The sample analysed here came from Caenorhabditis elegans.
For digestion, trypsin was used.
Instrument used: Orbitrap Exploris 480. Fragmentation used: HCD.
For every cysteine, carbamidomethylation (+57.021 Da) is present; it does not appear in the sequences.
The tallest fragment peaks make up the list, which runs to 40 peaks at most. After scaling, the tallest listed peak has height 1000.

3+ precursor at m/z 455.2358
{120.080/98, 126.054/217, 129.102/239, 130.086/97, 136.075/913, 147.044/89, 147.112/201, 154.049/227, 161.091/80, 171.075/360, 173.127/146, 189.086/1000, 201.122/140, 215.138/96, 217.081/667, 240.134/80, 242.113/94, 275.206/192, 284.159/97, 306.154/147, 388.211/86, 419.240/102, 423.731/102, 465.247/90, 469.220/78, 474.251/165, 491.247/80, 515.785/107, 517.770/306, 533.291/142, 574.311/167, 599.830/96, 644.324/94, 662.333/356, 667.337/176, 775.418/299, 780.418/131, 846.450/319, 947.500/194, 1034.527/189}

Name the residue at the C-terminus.
Residue: lysine (K).

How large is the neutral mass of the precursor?
1362.686 Da, where the mass equals 3 times (m/z − 1.00728).

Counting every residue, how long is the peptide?
Residue count: 12.

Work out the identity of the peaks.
{"147.112": "y1 +K", "275.206": "y2 +K", "533.291": "y4 +EE", "662.333": "y5 +E", "775.418": "y6 +L", "388.211": "y6++", "846.450": "y7 +A", "423.731": "y7++", "947.500": "y8 +T", "474.251": "y8++", "1034.527": "y9 +S", "517.770": "y9++", "574.311": "y10++ +L", "217.081": "b2 +SE", "129.102": "y1-H2O", "130.086": "y1-NH3", "644.324": "y5-H2O", "465.247": "y8-H2O++", "189.086": "a2", "173.127": "internal LS-CO", "201.122": "internal LS"}

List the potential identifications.
SELSTALEEEKK, secure, 99%

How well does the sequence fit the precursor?
By calculation the m/z is 455.2366, which means an error of -1.7 ppm.